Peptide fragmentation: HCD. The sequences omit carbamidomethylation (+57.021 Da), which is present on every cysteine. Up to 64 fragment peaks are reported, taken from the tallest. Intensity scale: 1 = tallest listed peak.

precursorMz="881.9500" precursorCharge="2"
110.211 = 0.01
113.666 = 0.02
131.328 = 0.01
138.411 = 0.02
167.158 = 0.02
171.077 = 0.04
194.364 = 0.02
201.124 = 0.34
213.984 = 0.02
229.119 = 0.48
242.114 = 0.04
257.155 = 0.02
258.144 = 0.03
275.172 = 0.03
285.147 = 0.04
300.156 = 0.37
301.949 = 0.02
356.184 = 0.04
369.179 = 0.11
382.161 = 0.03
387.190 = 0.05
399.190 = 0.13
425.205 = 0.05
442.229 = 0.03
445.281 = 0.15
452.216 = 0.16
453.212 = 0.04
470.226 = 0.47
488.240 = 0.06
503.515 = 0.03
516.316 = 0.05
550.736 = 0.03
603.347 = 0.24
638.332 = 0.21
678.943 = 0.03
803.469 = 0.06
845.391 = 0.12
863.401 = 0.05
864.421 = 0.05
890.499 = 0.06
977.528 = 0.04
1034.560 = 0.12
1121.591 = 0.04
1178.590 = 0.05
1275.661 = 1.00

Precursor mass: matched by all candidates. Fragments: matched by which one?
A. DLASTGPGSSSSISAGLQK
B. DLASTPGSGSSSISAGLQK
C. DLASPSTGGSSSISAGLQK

Answer B: DLASTPGSGSSSISAGLQK. Matching the b and y ions to the spectrum gives 14 for A, 16 for B and 11 for C.

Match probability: 99%
Interpreted peaks: 201.124 (a2) | 229.119 (b2) | 242.114 (PGS internal) | 258.144 (y2-NH3) | 275.172 (y2) | 300.156 (b3) | 369.179 (b4-H2O) | 387.190 (b4) | 445.281 (y4) | 470.226 (b5-H2O) | 488.240 (b5) | 516.316 (y5) | 603.347 (y6) | 638.332 (y14 2+) | 803.469 (y8) | 890.499 (y9) | 977.528 (y10) | 1034.560 (y11) | 1121.591 (y12) | 1178.590 (y13) | 1275.661 (y14)